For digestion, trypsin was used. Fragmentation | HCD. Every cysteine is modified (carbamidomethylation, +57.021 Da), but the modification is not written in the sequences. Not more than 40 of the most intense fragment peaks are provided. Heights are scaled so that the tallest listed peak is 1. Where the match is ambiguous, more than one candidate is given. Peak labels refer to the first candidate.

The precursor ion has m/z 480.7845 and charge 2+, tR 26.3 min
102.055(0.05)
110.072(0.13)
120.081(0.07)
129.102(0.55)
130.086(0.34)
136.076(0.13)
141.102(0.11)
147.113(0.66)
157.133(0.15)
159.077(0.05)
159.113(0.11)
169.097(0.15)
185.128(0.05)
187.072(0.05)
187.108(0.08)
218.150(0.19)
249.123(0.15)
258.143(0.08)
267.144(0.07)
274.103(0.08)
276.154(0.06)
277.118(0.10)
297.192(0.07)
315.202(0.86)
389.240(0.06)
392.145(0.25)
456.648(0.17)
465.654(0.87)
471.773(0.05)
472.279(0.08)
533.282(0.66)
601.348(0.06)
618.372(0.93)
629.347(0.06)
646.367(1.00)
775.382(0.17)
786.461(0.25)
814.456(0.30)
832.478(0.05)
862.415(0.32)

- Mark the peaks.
  646.367 [b5+] | 618.372 [a5+] | 315.202 [y3+] | 533.282 [b4+] | 147.113 [y1+] | 129.102 [y1-H2O+] | 130.086 [y1-NH3+] | 814.456 [b7+] | 786.461 [a7+] | 218.150 [y2+] | 169.097 [PA internal] | 249.123 [FT internal] | 141.102 [PA-CO internal] | 258.143 [b4-H2O++] | 267.144 [b4++] | 120.081 [immonium F] | 297.192 [y3-H2O+]

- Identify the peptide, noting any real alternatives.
  RFTQIPAK 99%

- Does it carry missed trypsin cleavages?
  1, on the C-terminal side of R1.

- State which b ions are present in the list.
  b4, b5 and b7.

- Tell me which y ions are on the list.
  y1, y2 and y3.

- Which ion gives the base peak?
  m/z 646.367 is identified as b5+, representing the first 5 residues (RFTQI), charge 1+.